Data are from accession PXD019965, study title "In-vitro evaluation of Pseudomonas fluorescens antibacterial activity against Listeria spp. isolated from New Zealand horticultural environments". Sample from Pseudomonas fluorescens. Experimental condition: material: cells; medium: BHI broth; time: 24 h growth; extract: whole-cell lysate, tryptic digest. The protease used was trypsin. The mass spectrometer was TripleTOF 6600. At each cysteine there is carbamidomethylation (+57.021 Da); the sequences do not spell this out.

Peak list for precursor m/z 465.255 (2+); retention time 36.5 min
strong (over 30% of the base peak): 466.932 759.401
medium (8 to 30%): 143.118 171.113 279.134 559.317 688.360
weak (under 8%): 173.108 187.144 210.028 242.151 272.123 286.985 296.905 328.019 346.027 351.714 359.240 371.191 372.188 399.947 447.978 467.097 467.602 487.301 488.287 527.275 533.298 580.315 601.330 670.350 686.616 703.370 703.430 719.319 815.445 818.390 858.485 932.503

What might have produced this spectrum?
* AVAEAEAIR (confidence 99%)

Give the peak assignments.
a2 at 143.118 | b2 at 171.113 | b3 at 242.151 | int. AEA at 272.123 | y3 at 359.240 | b4 at 371.191 | y4 at 488.287 | y5 at 559.317 | y6-H2O at 670.350 | y6 at 688.360 | y7 at 759.401 | y8 at 858.485

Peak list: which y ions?
y3, y4, y5, y6, y7 and y8.